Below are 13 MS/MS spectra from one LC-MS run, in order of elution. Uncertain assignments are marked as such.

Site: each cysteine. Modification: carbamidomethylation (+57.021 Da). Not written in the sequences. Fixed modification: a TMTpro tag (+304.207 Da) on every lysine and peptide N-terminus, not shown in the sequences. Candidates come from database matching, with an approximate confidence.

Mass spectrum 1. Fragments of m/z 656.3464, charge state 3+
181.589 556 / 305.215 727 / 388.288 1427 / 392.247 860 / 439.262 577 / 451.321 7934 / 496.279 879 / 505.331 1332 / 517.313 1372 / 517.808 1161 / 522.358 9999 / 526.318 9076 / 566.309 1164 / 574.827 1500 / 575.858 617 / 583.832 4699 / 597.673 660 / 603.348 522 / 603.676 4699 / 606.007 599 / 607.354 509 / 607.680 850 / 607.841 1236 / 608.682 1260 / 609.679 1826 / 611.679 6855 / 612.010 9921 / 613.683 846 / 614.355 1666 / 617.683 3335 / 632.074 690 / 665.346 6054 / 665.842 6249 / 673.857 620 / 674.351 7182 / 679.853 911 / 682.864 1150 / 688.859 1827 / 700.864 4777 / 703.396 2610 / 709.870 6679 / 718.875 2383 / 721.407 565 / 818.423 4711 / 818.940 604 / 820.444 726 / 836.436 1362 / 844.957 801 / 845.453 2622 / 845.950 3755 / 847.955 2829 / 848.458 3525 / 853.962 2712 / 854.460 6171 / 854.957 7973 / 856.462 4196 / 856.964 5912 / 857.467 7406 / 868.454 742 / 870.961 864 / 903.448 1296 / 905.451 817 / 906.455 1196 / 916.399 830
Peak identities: y1 +K = 451.321 | y6 2+ = 566.309 | b1 +S = 392.247 | b2 +L = 505.331 | b4 +SE = 721.407 | b5 +D = 836.436 | y5-H3PO4 2+ = 439.262 | y6-H3PO4 2+ = 517.313 | y7-H3PO4 2+ = 574.827 | y9-H3PO4 2+ = 682.864 | b4-H2O = 703.396 | b5-H2O = 818.423 | b10-H3PO4 2+ = 709.870 | whole tag = 305.215
Best candidate: SLSEDRSNS[Phospho]RK - 0.50; alternatively SLSEDRS[Phospho]NSRK - 0.50
The doubt is over which residue is modified.
Source protein: Serine/arginine-rich splicing factor 4 (PF3D7_1022400, Q8IJI0); Position in protein: 354-364

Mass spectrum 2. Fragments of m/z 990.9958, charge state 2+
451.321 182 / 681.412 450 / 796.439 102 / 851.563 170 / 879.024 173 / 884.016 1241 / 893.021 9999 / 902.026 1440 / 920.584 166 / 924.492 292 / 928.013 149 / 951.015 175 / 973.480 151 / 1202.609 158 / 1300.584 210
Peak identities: y1 +K = 451.321 | y3 +TE = 681.412 | y4 +D = 796.439 | b2 +NK = 851.563 | b5 +S[Phospho]S[Phospho]D = 1300.584 | b3-H3PO4 = 920.584 | b5-H3PO4 = 1202.609
Best candidate: NKS[Phospho]S[Phospho]DTEK - 0.90
Mass error: -0.9 ppm; Source protein: 1-phosphatidylinositol 4-kinase (PF3D7_0509800, Q8I406); Position in protein: 351-358

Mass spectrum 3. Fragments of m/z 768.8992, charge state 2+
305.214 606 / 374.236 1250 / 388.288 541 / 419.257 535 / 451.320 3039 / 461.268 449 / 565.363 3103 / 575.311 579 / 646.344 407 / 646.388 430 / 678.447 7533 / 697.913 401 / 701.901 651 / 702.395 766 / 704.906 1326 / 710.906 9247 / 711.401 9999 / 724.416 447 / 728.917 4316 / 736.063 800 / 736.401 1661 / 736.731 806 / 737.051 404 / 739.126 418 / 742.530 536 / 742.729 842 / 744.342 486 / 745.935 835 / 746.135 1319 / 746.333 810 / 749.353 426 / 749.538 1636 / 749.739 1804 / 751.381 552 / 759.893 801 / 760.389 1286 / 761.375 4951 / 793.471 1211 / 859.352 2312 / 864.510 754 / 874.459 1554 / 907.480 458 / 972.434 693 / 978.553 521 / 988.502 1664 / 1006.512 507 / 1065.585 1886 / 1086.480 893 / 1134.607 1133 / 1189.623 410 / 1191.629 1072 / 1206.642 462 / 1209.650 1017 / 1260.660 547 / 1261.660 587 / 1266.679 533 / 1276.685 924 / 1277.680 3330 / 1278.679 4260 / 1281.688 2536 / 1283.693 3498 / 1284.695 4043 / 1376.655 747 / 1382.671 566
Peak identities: y1 +K = 451.320 | y2 +N = 565.363 | y3 +I = 678.447 | y4 +D = 793.471 | y5 +A = 864.510 | y6 +N = 978.553 | y7 +S = 1065.585 | b5 = 859.352 | b6 +I = 972.434 | b7 +N = 1086.480 | b2-H3PO4 = 461.268 | b3-H3PO4 = 575.311 | b4-H3PO4 = 646.344 | b5-H3PO4 = 761.375 | b6-H3PO4 = 874.459 | b7-H3PO4 = 988.502 | precursor-H2O 2+ = 759.893 | precursor-NH3 2+ = 760.389 | whole tag = 305.214
Best candidate: S[Phospho]SNADINK - 0.98
Mass error: -0.2 ppm; Source protein: 26S proteasome regulatory subunit RPN1, putative (PF3D7_0205900, O96153); Position in protein: 653-660

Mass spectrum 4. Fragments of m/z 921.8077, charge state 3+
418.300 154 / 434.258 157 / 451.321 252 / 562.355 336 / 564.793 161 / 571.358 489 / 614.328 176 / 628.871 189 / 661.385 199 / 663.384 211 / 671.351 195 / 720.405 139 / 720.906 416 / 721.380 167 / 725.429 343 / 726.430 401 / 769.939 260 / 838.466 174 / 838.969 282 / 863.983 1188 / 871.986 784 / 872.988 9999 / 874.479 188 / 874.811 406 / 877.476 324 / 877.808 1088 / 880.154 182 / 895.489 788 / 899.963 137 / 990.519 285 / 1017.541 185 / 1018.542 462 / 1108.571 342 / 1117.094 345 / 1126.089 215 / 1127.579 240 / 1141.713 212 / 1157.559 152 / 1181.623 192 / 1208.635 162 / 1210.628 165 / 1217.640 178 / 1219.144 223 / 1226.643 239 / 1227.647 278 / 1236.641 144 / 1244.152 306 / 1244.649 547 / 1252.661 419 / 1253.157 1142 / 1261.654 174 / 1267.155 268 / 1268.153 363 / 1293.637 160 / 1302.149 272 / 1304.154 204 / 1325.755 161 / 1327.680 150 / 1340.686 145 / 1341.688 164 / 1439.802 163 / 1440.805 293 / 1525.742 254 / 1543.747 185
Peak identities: y1 +K = 451.321 | y4 +EEK = 1141.713 | y4 2+ = 571.358 | y5 2+ +D = 628.871 | y13 2+ = 1108.571 | b1 +E = 434.258 | b3 +NI = 661.385 | b6 +NNT = 990.519 | b7 +H = 1127.579 | b8 +V = 1226.643 | b9 +N = 1340.686 | y4-H2O 2+ = 562.355 | y6-H3PO4 = 1325.755 | y6-H3PO4 2+ = 663.384 | y7-H3PO4 = 1439.802 | y7-H3PO4 2+ = 720.405 | y8-H3PO4 2+ = 769.939 | y9-H3PO4 2+ = 838.466 | b8-H2O = 1208.635 | y9-H3PO4 2+ isotope = 838.969 | b8 isotope = 1227.647 | b9 isotope = 1341.688
Best candidate: ENINNTHVNS[Phospho]DEEKK - 0.90
Mass error: -1.6 ppm; Source protein: BEACH domain-containing protein, putative (PF3D7_1124100, Q8IIC2); Position in protein: 194-208

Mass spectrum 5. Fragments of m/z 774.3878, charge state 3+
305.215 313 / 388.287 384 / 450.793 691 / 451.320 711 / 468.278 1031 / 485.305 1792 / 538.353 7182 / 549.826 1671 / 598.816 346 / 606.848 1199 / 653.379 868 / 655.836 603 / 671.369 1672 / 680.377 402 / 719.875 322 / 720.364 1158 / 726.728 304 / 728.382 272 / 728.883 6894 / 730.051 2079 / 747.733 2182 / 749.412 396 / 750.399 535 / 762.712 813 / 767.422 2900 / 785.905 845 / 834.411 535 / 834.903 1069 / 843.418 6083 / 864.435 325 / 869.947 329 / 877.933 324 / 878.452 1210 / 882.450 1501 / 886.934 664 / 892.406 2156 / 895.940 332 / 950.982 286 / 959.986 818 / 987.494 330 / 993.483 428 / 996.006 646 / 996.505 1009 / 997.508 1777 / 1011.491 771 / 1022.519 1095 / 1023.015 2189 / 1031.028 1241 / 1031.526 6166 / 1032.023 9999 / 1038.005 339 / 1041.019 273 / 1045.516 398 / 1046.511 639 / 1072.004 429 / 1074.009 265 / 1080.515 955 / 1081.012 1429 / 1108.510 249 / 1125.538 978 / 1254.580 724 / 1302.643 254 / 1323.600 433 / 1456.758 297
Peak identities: y1 +K = 451.320 | y2 +S = 538.353 | y3 +D = 653.379 | y4 +N = 767.422 | y5 +D = 882.450 | y6 +E = 1011.491 | y7 +N = 1125.538 | y8 +E = 1254.580 | b1 +Y = 468.278 | b2 2+ +K = 450.793 | b4 2+ +S[Phospho]E = 598.816 | b5 2+ +N = 655.836 | b6 2+ +E = 720.364 | b9 2+ +DND = 892.406 | y4-H2O = 749.412 | y4-NH3 = 750.399 | y5-H2O = 864.435 | y6-H2O = 993.483 | y7-NH3 = 1108.510 | y9-H3PO4 = 1323.600 | y10-H3PO4 2+ = 878.452 | b3-H3PO4 2+ = 485.305 | b4-H3PO4 2+ = 549.826 | b5-H3PO4 2+ = 606.848 | b6-H3PO4 2+ = 671.369 | b7-H3PO4 = 1456.758 | b7-H3PO4 2+ = 728.883 | b8-H3PO4 2+ = 785.905 | b9-H3PO4 2+ = 843.418 | b10-H3PO4 2+ = 886.934 | whole tag = 305.215
Best candidate: YKS[Phospho]ENEDNDSK - 0.99
Mass error: +0.4 ppm

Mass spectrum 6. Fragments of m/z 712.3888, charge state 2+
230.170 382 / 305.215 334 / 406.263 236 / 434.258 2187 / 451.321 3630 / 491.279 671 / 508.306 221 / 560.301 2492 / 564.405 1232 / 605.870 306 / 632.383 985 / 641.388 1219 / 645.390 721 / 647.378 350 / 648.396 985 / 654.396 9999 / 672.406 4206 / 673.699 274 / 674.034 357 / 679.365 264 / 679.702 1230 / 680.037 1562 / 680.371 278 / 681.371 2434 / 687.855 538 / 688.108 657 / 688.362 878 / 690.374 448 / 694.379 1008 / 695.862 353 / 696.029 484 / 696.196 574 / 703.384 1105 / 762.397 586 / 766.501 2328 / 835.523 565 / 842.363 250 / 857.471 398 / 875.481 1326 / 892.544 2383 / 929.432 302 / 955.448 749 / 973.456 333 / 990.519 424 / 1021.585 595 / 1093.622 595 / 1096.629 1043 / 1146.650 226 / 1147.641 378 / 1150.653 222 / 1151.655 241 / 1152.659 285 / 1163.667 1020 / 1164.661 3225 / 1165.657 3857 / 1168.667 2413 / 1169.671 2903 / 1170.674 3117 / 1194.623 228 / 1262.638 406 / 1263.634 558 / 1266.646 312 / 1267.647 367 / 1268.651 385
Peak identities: y1 +K = 451.321 | y2 +L = 564.405 | y4 +TT = 766.501 | y6 +GS[Phospho] = 990.519 | b1 +E = 434.258 | b2 +G = 491.279 | b6 = 973.456 | y5-H3PO4 = 835.523 | y6-H3PO4 = 892.544 | b3-H3PO4 = 560.301 | b5-H3PO4 = 762.397 | b5-H2O = 842.363 | b6-H3PO4 = 875.481 | b6-H2O = 955.448 | a1 = 406.263 | precursor-H2O 2+ = 703.384 | whole tag = 305.215
Best candidate: EGS[Phospho]TTLK - 0.98
Mass error: +1.0 ppm; Source protein: Protein kinase domain-containing protein (PF3D7_1321100, C0H5C8)

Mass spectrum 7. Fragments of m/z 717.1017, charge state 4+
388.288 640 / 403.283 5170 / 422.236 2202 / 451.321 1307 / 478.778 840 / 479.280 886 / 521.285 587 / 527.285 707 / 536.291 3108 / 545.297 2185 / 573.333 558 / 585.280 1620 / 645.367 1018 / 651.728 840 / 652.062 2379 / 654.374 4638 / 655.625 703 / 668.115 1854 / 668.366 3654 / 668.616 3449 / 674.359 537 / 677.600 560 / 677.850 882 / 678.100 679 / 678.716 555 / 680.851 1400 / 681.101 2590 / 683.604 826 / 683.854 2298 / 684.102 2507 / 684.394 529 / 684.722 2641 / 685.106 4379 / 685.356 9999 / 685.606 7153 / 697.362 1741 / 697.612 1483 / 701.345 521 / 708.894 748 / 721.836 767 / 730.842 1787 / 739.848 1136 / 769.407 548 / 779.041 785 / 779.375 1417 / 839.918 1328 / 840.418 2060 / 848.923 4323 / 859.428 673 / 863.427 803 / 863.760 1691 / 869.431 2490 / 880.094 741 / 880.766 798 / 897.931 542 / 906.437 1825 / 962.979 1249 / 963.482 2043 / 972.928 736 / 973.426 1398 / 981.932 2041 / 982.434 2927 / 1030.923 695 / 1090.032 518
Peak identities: y1 +K = 451.321 | y4 2+ +VVR = 403.283 | y8 2+ = 654.374 | y11 2+ +CND = 848.923 | y12 2+ +D = 906.437 | y13 2+ +I = 962.979 | b7 2+ = 585.280 | b14 2+ = 1030.923 | y8-H2O 2+ = 645.367 | y11-H2O 2+ = 839.918 | y11-NH3 2+ = 840.418 | y12-NH3 2+ = 897.931 | b2-NH3 = 573.333 | b5-H3PO4 2+ = 422.236 | b6-H3PO4 2+ = 478.778 | b7-H3PO4 2+ = 536.291 | b10-H3PO4 2+ = 730.842 | b14-H3PO4 2+ = 981.932 | b6-H3PO4 2+ isotope = 479.280 | y13 2+ isotope = 963.482 | b14-H3PO4 2+ isotope = 982.434
Best candidate: REPSS[Phospho]IDCNDSYHDVVRK - 0.70; alternatively REPS[Phospho]SIDCNDSYHDVVRK - 0.20
The doubt is over which residue is modified.
Source protein: Deubiquitinating enzyme MINDY-3/4 conserved domain-containing protein (PF3D7_0630600, C6KTE1); Position in protein: 62-79

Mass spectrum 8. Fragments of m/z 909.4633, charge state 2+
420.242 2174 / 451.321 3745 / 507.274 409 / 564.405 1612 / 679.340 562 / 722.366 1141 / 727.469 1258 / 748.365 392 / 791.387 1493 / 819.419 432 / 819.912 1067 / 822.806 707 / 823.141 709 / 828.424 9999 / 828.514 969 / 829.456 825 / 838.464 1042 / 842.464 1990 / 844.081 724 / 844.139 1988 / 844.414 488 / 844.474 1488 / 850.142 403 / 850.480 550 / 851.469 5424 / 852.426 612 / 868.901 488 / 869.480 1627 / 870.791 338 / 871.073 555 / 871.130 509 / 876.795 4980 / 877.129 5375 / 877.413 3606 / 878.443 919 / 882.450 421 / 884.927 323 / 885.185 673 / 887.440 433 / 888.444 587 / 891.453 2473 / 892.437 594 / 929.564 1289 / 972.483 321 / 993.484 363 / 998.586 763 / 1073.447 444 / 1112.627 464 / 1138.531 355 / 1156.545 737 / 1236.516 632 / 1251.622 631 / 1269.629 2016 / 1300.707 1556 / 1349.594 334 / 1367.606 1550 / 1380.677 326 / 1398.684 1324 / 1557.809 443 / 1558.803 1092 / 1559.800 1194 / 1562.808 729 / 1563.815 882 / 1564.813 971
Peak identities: y1 +K = 451.321 | y2 +I = 564.405 | y3 +Y = 727.469 | y4 +T = 828.514 | y5 +T = 929.564 | y9 = 1398.684 | b1 +D = 420.242 | b2 +S = 507.274 | b4 +TN = 722.366 | b9 = 1367.606 | y6-H3PO4 = 998.586 | y7-H3PO4 = 1112.627 | y9-H3PO4 = 1300.707 | y9-H2O = 1380.677 | b5-H3PO4 = 791.387 | b6-H3PO4 = 892.437 | b7-H3PO4 = 993.484 | b7-H2O = 1073.447 | b8-H3PO4 = 1156.545 | b8-H2O = 1236.516 | b9-H3PO4 = 1269.629 | b9-H2O = 1349.594
Best candidate: DSTNS[Phospho]TTYIK - 0.99
Mass error: +0.8 ppm; Source protein: Multidrug resistance-associated protein 2 (PF3D7_1229100, Q8I5C7); Position in protein: 289-298

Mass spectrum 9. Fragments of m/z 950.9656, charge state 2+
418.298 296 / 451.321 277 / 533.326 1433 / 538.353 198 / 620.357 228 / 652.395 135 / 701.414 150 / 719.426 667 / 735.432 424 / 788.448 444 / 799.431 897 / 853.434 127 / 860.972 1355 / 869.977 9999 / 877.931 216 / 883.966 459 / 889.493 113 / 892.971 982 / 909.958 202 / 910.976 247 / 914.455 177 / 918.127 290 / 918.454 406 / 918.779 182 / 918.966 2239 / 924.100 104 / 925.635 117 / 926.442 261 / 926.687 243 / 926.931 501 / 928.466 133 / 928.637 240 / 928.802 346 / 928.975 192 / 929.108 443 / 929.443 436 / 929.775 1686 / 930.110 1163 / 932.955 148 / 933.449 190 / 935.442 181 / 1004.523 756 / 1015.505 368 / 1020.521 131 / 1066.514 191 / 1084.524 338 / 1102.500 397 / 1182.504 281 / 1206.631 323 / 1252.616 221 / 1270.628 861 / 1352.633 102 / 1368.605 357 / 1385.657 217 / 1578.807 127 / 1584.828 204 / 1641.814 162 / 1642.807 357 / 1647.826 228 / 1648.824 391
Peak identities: y1 +K = 451.321 | y2 +S = 538.353 | y3 +N = 652.395 | y4 +M[Oxidation] = 799.431 | y5 +D = 914.455 | y6 +T = 1015.505 | y7 +S[Phospho] = 1182.504 | y9 +SV = 1368.605 | b1 +L = 418.298 | b2 +D = 533.326 | b3 +S = 620.357 | b4 +V = 719.426 | b7 +S[Phospho]TD = 1102.500 | y4-CH4SO = 735.432 | y7-H3PO4 = 1084.524 | y9-H3PO4 = 1270.628 | y10-H3PO4 = 1385.657 | b4-H2O = 701.414 | b5-H3PO4 = 788.448 | b6-H3PO4 = 889.493 | b7-H3PO4 = 1004.523 | b10-H3PO4 = 1352.633 | precursor-CH4SO 2+ = 918.966
Best candidate: LDSVS[Phospho]TDM[Oxidation]NSK - 0.98
Mass error: +1.1 ppm; Source protein: AP2 domain transcription factor, putative (PF3D7_0613800, C6KSY0); Position in protein: 809-819

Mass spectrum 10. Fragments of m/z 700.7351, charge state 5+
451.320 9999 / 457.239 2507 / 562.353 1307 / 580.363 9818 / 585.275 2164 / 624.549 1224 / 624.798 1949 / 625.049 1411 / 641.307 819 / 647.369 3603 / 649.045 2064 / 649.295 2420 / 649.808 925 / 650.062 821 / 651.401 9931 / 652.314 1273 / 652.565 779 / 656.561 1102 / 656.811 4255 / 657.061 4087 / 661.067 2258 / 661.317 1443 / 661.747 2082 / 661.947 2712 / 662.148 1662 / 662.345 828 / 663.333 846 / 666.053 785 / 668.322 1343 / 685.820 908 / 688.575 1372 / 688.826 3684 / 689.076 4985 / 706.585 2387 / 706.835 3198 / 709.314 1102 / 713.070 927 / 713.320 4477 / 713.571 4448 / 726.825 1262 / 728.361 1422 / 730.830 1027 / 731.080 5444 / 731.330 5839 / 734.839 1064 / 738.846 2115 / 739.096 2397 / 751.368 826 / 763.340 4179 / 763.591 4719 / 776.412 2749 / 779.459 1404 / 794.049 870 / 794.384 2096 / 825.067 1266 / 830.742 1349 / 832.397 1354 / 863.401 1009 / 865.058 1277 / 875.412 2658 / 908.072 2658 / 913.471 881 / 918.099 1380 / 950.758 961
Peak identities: y1 +K = 451.320 | y2 +E = 580.363 | y3 +A = 651.401 | y4 +Q = 779.459 | b3 +NVE = 647.369 | b4 +E = 776.412 | b5 +H = 913.471 | b5 2+ = 457.239 | y2-H2O = 562.353
Best candidate: NVEEHPYECVREVVHS[Phospho]ENEQAEK - 0.55; alternatively NVEEHPY[Phospho]ECVREVVHSENEQAEK - 0.30
The doubt is over which residue is modified.
Source protein: Serine/threonine-protein phosphatase (PF3D7_1018200, C6S3C9); Position in protein: 818-840

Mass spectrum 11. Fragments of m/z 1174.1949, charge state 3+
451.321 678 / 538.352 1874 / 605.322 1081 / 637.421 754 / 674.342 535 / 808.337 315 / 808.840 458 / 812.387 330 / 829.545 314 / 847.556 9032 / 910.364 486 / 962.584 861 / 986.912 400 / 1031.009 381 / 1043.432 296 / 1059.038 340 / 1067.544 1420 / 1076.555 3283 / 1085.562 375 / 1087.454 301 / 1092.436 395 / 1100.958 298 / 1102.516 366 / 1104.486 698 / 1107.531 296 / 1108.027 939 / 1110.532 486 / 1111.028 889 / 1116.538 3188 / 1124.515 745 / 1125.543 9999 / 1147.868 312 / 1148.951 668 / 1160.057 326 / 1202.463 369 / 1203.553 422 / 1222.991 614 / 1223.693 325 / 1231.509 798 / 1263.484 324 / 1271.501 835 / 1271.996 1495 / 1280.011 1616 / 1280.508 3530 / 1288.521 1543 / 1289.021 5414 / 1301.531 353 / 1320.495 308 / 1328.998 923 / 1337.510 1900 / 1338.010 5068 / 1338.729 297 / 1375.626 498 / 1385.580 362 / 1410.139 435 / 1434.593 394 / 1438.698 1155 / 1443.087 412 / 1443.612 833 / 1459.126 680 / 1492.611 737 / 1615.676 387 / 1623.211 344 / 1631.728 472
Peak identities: y1 +K = 451.321 | y2 +S = 538.352 | y3 +V = 637.421 | y5 +PL = 847.556 | y6 +D = 962.584 | y8 +FN = 1223.693 | y16 2+ = 1110.532 | y17 2+ +V = 1160.057 | b3 +NAD = 605.322 | b7 = 1087.454 | b8 +D = 1202.463 | b9 +V = 1301.531 | b16 2+ = 1092.436 | b18 2+ +NF = 1222.991 | b19 2+ +N = 1280.011 | b20 2+ +D = 1337.510 | y5-H2O = 829.545 | b4-H3PO4 = 674.342 | b8-H3PO4 = 1104.486 | b9-H3PO4 = 1203.553 | b12-H3PO4 = 1615.676 | b12-H3PO4 2+ = 808.337 | b16-H3PO4 2+ = 1043.432 | b19-NH3 2+ = 1271.501 | b20-H3PO4 2+ = 1288.521 | b20-NH3 2+ = 1328.998 | b12-H3PO4 2+ isotope = 808.840 | y16 2+ isotope = 1111.028 | b19-NH3 2+ isotope = 1271.996 | b19 2+ isotope = 1280.508 | b20 2+ isotope = 1338.010
Best candidate: NADS[Phospho]SNNDVCHDQNNNNFNDPLVSK - 0.70; alternatively NADSS[Phospho]NNDVCHDQNNNNFNDPLVSK - 0.30
The doubt is over which residue is modified.
Source protein: Uncharacterized protein (PF3D7_1142300, Q8IHU2); Position in protein: 107-131

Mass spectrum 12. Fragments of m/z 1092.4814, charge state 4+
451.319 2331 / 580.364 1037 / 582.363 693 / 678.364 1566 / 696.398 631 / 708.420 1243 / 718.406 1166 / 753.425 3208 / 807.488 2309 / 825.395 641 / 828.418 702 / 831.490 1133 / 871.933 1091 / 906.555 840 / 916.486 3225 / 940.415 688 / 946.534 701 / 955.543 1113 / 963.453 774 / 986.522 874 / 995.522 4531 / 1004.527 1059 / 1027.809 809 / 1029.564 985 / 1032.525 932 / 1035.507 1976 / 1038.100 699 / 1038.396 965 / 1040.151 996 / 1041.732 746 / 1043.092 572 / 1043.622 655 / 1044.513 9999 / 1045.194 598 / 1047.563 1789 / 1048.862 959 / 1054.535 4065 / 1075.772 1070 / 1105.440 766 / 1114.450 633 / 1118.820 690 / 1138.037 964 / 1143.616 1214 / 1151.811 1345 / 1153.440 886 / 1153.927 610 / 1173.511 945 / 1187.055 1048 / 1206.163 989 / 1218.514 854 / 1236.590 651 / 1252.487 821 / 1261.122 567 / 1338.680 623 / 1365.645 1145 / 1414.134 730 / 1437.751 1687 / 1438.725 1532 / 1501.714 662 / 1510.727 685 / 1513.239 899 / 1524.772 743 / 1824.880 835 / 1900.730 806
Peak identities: y1 +K = 451.319 | y2 +M = 582.363 | y3 +N = 696.398 | y4 +G = 753.425 | y5 +Y = 916.486 | y6 +I = 1029.564 | y7 +N = 1143.616 | b5 = 1038.396 | b7 +VD = 1252.487 | y17-NH3 2+ = 1138.037 | b4-H3PO4 = 825.395 | b5-H3PO4 = 940.415
Best candidate: NYCT[Phospho]DVDNDDDHNINDNINHNNNVNIYGNMK - 0.80; alternatively NY[Phospho]CTDVDNDDDHNINDNINHNNNVNIYGNMK - 0.05
The doubt is over which residue is modified.
Source protein: Uncharacterized protein (PF3D7_1312800, Q8IEJ4); Position in protein: 553-583

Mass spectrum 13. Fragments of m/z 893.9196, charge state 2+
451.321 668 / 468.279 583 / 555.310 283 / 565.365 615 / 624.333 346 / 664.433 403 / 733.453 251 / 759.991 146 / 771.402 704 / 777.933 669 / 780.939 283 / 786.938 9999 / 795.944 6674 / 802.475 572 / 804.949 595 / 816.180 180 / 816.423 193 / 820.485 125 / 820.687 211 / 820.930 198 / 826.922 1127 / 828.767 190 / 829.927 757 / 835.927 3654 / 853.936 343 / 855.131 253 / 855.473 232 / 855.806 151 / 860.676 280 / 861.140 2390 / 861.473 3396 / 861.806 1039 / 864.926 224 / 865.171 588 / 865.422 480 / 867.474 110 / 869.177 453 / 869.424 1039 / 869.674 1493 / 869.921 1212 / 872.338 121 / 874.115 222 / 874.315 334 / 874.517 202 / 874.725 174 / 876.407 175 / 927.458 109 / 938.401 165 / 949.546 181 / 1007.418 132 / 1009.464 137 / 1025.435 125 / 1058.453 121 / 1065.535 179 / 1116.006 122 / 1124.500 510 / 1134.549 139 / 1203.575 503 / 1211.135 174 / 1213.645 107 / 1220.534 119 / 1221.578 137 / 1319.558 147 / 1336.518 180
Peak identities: y1 +K = 451.321 | y2 +N = 565.365 | y3 +V = 664.433 | y6 +FSS[Phospho] = 1065.535 | y8 +SS[Phospho] = 1319.558 | b1 +Y = 468.279 | b2 +S = 555.310 | b8 = 1336.518 | y4-H3PO4 = 733.453 | y5-H3PO4 = 820.485 | y7-H3PO4 = 1134.549 | y8-H3PO4 = 1221.578 | b3-H3PO4 = 624.333 | b4-H3PO4 = 771.402 | b5-H2O = 938.401 | b6-H3PO4 = 1025.435 | b7-H3PO4 = 1124.500
Best candidate: YSS[Phospho]FSS[Phospho]VNK - 0.65; alternatively YSS[Phospho]FS[Phospho]SVNK - 0.25
The doubt is over which residue is modified.

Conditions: Derived from Plasmodium falciparum 3D7. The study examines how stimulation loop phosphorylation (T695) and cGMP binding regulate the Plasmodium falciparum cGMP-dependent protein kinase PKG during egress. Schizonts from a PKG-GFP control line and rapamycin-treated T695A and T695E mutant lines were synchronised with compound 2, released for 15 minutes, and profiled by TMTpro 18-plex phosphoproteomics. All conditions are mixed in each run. The sample: strain: 3D7; material: schizonts; treatment: compound 2 for 2 h then washout for 15 min; extract: phosphopeptides (SMOAC TiO2 and Fe-NTA), high pH reversed-phase fraction; tmt mix: PKG-GFP control, pkg T695A and pkg T695E lines (rapamycin treated), 3 biological x 2 technical replicates; fraction: 4. Proteolytic enzyme: trypsin. The spectra come from Orbitrap Eclipse, and fragmentation was by CID.